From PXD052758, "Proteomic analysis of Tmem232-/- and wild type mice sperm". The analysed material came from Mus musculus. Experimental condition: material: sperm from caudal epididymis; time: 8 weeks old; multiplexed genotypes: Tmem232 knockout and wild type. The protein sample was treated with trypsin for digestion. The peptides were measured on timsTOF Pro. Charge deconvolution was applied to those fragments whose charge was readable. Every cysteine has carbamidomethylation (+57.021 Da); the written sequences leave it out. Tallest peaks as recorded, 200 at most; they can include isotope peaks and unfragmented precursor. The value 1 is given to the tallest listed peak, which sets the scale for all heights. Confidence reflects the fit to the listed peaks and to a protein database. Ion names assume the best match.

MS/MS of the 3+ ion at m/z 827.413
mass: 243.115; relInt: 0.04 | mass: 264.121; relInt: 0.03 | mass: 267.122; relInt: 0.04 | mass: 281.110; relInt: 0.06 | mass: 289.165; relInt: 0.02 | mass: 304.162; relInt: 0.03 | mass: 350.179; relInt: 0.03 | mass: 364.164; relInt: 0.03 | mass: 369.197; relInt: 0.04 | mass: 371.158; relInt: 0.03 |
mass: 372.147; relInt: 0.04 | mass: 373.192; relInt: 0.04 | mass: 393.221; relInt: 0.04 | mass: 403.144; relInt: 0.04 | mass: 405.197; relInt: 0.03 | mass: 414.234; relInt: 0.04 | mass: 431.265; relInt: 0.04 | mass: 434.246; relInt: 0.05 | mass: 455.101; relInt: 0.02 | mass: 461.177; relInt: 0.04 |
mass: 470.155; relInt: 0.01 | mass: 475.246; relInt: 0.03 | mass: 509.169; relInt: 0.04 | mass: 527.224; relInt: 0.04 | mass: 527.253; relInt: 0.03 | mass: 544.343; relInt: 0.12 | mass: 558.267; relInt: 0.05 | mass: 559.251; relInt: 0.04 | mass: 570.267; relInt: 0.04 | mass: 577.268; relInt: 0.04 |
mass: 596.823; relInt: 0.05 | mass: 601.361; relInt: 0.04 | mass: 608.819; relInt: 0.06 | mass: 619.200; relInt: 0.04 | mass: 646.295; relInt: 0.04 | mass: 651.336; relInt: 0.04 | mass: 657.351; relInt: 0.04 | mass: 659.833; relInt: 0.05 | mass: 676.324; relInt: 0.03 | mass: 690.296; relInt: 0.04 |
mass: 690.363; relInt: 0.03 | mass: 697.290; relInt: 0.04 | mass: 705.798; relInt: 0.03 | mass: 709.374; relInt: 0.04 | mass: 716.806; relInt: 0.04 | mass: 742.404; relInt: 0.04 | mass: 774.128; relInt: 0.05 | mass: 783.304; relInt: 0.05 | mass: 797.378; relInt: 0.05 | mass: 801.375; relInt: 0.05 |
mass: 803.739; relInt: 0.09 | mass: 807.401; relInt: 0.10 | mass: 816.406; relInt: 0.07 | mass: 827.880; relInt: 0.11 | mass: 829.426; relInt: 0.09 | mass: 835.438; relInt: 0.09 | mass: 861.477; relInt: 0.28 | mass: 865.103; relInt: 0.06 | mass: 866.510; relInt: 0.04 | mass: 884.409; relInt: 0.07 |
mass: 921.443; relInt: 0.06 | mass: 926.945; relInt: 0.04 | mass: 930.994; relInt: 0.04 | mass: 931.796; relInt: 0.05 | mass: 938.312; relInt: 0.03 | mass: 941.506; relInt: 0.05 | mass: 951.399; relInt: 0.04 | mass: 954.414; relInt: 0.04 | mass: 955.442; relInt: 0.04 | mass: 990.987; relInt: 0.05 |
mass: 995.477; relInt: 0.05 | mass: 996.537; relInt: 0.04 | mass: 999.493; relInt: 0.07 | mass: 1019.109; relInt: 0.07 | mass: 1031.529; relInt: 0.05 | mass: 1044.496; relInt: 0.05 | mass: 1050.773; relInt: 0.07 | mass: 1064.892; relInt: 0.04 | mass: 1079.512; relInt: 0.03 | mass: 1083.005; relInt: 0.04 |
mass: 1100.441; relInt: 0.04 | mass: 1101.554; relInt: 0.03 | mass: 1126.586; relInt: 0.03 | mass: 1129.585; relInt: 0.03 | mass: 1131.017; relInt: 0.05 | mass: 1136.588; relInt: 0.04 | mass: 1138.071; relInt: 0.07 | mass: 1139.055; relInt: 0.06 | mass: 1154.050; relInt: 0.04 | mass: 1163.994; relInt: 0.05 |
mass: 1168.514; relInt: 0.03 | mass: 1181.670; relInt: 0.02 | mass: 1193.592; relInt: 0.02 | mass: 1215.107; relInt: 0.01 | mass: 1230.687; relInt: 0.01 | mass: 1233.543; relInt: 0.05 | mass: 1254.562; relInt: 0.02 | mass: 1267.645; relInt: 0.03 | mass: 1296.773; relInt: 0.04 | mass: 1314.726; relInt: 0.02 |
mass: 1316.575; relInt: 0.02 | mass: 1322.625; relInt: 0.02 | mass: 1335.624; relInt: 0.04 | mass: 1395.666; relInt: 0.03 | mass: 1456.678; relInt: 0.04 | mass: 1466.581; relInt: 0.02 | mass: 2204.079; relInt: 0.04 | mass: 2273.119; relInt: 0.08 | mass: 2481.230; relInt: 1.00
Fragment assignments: 304.162 y2, 393.221 b4, 577.268 b6-H2O, 601.361 y5, 657.351 y11++, 742.404 y13++, 801.375 b15-H2O++, 803.739 y21+++, 835.438 y14++, 861.477 y7, 1044.496 y18++, 1136.588 y20++, 1395.666 b13
First choice: AHALSDESWGLVESHPYLALER
Assignment confidence: 0.90
Mods: none
Chemical formula: C111H166N30O35
Monoisotopic mass: 2479.2132 Da
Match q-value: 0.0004
Species: Mus musculus
Neutral mass: 2479.217 Da
Residues whose order the peaks leave open: A3-L4, S5-S8, G10-L11, V12-E13, S14-H15, P16-Y17, L18-L20, E21-R22